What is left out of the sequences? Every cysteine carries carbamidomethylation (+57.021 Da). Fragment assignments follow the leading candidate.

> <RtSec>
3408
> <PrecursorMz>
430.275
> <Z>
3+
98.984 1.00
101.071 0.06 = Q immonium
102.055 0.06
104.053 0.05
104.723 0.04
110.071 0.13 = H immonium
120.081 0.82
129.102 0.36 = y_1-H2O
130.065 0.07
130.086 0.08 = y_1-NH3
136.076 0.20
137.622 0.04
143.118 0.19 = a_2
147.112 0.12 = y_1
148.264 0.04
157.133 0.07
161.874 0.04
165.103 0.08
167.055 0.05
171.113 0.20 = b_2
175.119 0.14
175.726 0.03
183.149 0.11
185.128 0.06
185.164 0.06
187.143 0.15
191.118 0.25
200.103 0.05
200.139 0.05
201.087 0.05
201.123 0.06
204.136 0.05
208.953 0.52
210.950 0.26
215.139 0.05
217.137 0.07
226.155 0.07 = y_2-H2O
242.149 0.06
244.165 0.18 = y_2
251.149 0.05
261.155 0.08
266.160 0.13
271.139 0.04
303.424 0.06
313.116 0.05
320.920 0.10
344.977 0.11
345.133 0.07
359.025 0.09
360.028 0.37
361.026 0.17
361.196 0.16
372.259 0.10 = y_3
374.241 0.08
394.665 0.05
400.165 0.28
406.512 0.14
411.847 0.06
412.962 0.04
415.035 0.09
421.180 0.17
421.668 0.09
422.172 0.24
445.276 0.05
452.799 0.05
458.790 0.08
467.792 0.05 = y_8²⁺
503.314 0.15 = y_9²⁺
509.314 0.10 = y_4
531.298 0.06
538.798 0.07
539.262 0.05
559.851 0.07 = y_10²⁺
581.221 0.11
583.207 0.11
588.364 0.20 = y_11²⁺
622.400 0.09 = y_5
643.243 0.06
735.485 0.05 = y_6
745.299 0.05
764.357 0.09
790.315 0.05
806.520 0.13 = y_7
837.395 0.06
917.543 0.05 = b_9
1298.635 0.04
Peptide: LGIAQAILHKPK
Chance of being right: 98%
Formula: C60H105N17O14; Matched intensity: 22%; Backbone bonds with an ion: 11 of 11; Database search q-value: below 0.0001; Precursor neutral mass: 1287.803 Da; Order not shown by the fragments: none

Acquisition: Taxon: Bacillus atrophaeus ATCC 9372. Sample details: strain: ATCC 9372; material: spores; extract: SDS-PAGE single band, trypsin digest. Digestion protease: trypsin. For these measurements the instrument was Q Exactive HF.